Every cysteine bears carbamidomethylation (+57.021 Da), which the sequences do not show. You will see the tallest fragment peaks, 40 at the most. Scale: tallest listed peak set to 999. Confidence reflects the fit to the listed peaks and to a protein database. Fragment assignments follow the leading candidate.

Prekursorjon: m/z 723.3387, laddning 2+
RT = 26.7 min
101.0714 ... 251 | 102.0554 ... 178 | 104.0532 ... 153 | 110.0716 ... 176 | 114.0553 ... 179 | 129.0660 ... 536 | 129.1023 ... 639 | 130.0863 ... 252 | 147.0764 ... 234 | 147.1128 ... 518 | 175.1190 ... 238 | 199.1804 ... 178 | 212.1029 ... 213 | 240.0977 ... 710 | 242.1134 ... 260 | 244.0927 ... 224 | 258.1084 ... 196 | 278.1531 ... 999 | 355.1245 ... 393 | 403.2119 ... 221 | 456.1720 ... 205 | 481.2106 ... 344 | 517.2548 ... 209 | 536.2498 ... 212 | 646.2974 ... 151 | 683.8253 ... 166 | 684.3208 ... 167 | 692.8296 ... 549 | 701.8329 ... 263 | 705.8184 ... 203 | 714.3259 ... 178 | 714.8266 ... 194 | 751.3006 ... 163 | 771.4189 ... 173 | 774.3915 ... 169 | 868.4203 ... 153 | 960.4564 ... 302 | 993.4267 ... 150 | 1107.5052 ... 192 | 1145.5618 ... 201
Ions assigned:
147.1128 y1
278.1531 y2
258.1084 b2
129.1023 y1-H2O
130.0863 y1-NH3
868.4203 y7-NH3
240.0977 b2-H2O
355.1245 b3-H2O
456.1720 b4-H2O
751.3006 b7-H2O
993.4267 b9-H2O
102.0554 a1
714.3259 precursor-H2O++
714.8266 precursor-NH3++
244.0927 internal QD
101.0714 imm Q
104.0532 imm M
110.0716 imm H
Rank 1: EQDTSAHLER[Deamidated]MK (prob. 0.40)
Precursor neutral mass: 1444.663 Da

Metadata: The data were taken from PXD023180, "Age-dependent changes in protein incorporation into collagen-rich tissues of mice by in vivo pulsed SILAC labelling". Origin (species): Mus musculus. The digestion used trypsin. The technique used to fragment the peptides was HCD.